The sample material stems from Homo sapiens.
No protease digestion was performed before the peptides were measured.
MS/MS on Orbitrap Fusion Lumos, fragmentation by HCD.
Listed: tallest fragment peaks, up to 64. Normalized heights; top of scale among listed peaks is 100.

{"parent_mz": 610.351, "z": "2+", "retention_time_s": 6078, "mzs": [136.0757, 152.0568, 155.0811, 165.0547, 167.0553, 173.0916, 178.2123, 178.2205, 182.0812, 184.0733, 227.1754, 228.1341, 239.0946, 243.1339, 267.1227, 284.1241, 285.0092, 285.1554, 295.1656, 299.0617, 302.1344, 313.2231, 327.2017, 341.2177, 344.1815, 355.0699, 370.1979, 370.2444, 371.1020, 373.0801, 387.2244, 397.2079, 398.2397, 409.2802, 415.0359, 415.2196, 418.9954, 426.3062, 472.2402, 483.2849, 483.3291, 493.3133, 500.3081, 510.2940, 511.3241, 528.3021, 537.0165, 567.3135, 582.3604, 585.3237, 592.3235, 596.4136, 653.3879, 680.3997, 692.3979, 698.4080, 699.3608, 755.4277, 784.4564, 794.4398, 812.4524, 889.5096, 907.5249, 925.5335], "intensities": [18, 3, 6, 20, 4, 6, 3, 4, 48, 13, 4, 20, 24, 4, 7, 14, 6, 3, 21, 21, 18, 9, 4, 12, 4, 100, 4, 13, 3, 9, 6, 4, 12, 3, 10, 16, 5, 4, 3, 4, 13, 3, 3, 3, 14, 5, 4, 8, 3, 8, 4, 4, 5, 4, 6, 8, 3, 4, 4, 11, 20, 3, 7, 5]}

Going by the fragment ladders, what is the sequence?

The uncharged mass of the precursor at m/z 610.351 (2+) is 1218.687 Da.

y ladder, read from the C-terminal end, beginning with water plus a proton (19.018):
y1 182.0812: +163.0634 = Y
y2 295.1656: +113.0844 = L/I
y ion 692.3979: +397.2323 = a gap (residues unknown)
Step from the last y ion to MH+: 527.30 = a gap (residues unknown)

The b ions, taken from the N-terminus, build up from a proton (1.007):
b2 173.0916: +172.0843 = a gap that fits A + T (order open)
b3 302.1344: +129.0428 = E
b4 415.2196: +113.0852 = L/I
b5 528.3021: +113.0825 = L/I
b6 585.3237: +57.0216 = G
b7 698.4080: +113.0843 = L/I
b8 755.4277: +57.0197 = G
b9 812.4524: +57.0247 = G
b10 925.5335: +113.0811 = L/I
MH+ minus water minus the last b ion: 276.15 = a gap that fits L/I + Y (order open)

Reading, N- to C-terminus: (172.0843 Da)ELLGLGGLLY (unresolved stretches are given as masses). Each L may be isoleucine.

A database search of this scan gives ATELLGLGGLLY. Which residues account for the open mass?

The gap of 172.0843 is AT, calculated 172.085.
The peptide's calculated mass is 1218.686 Da.

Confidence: confident
Marked peaks:
136.0757 → Imm-Y
155.0811 → b2-H2O
173.0916 → b2
182.0812 → y1
228.1341 → internal GLG
284.1241 → b3-H2O
285.1554 → internal GLGG
295.1656 → y2
302.1344 → b3
341.2177 → internal LGLG
344.1815 → internal TEL
387.2244 → a4
397.2079 → b4-H2O
415.2196 → b4
500.3081 → a5
510.2940 → b5-H2O
528.3021 → b5
567.3135 → b6-H2O
585.3237 → b6
680.3997 → b7-H2O
692.3979 → y7
698.4080 → b7
755.4277 → b8
784.4564 → a9
794.4398 → b9-H2O
812.4524 → b9
907.5249 → b10-H2O
925.5335 → b10